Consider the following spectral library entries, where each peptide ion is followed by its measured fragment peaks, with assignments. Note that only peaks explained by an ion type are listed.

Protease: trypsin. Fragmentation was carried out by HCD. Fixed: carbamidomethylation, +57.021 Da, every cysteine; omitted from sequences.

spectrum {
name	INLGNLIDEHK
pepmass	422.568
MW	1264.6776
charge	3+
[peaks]
> 147.1133 (100%) "y1"
> 200.1401 (80%) "a2"
> 528.2420 (60%) "y4"
> 925.4706 (49%) "y8"
> 284.1731 (43%) "y2"
> 228.1352 (40%) "b2"
> 641.3253 (33%) "y5"
> 413.2124 (25%) "y3"
}
ID confidence: 99%

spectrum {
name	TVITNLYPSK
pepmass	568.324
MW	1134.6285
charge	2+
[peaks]
> 173.1285 (100%) "a2"
> 331.1978 (55%) "y3"
> 201.1241 (45%) "b2"
> 187.1447 (28%) "int IT-CO"
> 822.4451 (25%) "y7"
> 935.5259 (23%) "y8"
> 494.2635 (18%) "y4"
> 129.1030 (17%) "y1-H2O"
> 136.0760 (17%) "imm. Y"
> 329.1839 (16%) "int ITN"
> 130.0873 (15%) "y1-NH3"
> 215.1399 (15%) "int IT"
> 147.1133 (14%) "y1"
}
ID confidence: 99%

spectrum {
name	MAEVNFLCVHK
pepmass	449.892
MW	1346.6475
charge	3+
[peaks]
> 147.1132 (100%) "y1"
> 543.2740 (60%) "y4"
> 656.3556 (58%) "y5"
> 175.0903 (52%) "a2"
> 803.4308 (47%) "y6"
> 284.1721 (45%) "y2"
> 266.1625 (32%) "y2-H2O"
> 917.4678 (31%) "y7"
> 397.1672 (27%) "int CVH"
> 203.0855 (21%) "b2"
> 786.3950 (20%) "y6-NH3"
> 383.2447 (19%) "y3"
> 332.1289 (17%) "b3"
}
ID confidence: 99%

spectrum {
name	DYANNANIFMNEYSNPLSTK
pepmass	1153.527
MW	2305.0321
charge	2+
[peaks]
> 545.3297 (100%) "y5"
> 1430.6641 (98%) "y12"
> 1283.6001 (53%) "y11"
> 251.1030 (46%) "a2"
> 335.1936 (36%) "y3"
> 1657.8003 (31%) "y14"
> 909.4682 (31%) "y8"
> 279.0981 (24%) "b2"
> 632.2333 (23%) "b6-NH3"
> 1543.7439 (23%) "y13"
> 649.2553 (23%) "b6"
> 300.1289 (22%) "int ANN"
> 659.3732 (22%) "y6"
> 876.3943 (20%) "b8"
> 859.3577 (19%) "b8-NH3"
> 1038.5125 (17%) "y9"
> 1729.8430 (16%) "y15 isotope"
> 186.0874 (16%) "int AN"
> 248.1618 (15%) "y2"
> 561.1971 (15%) "b5-NH3"
> 350.1348 (14%) "b3"
> 229.0938 (14%) "int NN"
> 746.2715 (12%) "b7-NH3"
> 1728.8342 (11%) "y15"
> 414.1745 (10%) "int NNAN"
> 1413.6404 (10%) "y12-NH3"
> 578.2207 (9%) "b5"
> 464.1792 (9%) "b4"
> 371.1660 (7%) "int ANNA"
> 1842.8522 (7%) "y16"
> 1137.4806 (7%) "b10-NH3"
> 631.2542 (6%) "b6-H2O"
> 1640.7499 (6%) "y14-NH3"
> 349.1533 (6%) "int YAN"
> 1412.6486 (6%) "y12-H2O"
}
ID confidence: 99%